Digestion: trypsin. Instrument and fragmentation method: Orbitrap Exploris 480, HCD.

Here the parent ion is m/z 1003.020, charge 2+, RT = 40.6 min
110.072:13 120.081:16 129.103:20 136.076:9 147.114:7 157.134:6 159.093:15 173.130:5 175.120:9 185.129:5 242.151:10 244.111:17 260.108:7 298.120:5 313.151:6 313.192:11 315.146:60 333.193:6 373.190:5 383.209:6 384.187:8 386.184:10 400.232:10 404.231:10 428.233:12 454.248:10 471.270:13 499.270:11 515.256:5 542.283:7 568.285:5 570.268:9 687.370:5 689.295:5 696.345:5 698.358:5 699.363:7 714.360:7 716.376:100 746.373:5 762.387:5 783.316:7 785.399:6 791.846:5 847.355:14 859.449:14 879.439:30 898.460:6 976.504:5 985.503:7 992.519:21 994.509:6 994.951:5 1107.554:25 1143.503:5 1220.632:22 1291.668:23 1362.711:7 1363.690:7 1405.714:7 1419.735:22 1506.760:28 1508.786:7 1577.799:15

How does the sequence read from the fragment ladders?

The precursor at m/z 1003.020, charge 2+, has a neutral mass of 2004.025 Da.

y series, C-terminal residue first, counted from water plus a proton (19.018):
y1 147.114: +128.096 = K
y2 333.193: +186.079 = W
y3 404.231: +71.038 = A
y 716.376: +312.145 = unidentified residues
y 879.439: +163.063 = Y
y 992.519: +113.080 = L/I
y 1107.554: +115.035 = D
y 1220.632: +113.078 = L/I
y 1291.668: +71.036 = A
y 1362.711: +71.043 = A
y 1419.735: +57.024 = G
y 1506.760: +87.025 = S
y 1577.799: +71.039 = A
From the end of the y ladder to the whole peptide (MH+): 427.23 = unidentified residues

b-ion ladder, read starting at the N-terminus, from a single proton (1.007):
b2 244.111: +243.104 = a gap that could be D + K, or D + Q, or E + N, or G + W
b3 315.146: +71.035 = A
b4 428.233: +113.087 = L/I
b5 499.270: +71.037 = A
b 714.360: +215.090 = a gap that could be N + T, or Q + S
b 785.399: +71.039 = A

So far the sequence reads [gap 243.104]ALASGAALDLY[gap 312.145]AWK, with masses in place of the unread parts. Mass does not tell L from I, so L stands for either.

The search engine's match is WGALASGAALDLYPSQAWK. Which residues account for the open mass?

WG weighs 243.101, for the gap of 243.104.
PSQ weighs 312.143, for the gap of 312.145.
Total: 2004.011 Da calculated, 2004.025 Da from the precursor.

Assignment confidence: 0.99
Labelled peaks: 129.103 is y(1)-H2O | 136.076 is imm. Y | 147.114 is y(1) | 157.134 is internal AL-CO | 159.093 is imm. W | 185.129 is internal AL | 242.151 is internal GAL | 244.111 is b(2) | 313.151 is internal PSQ | 315.146 is b(3) | 333.193 is y(2) | 384.187 is internal PSQA | 386.184 is internal QAW | 404.231 is y(3) | 428.233 is b(4) | 471.270 is a(5) | 499.270 is b(5) | 515.256 is y(4)-NH3 | 568.285 is b(6)-H2O | 570.268 is internal PSQAW | 696.345 is b(8)-H2O | 698.358 is y(6)-H2O | 714.360 is b(8) | 716.376 is y(6) | 785.399 is b(9) | 879.439 is y(7) | 992.519 is y(8) | 994.509 is precursor-NH3^2+ | 1107.554 is y(9) | 1220.632 is y(10) | 1291.668 is y(11) | 1362.711 is y(12) | 1419.735 is y(13) | 1506.760 is y(14) | 1577.799 is y(15)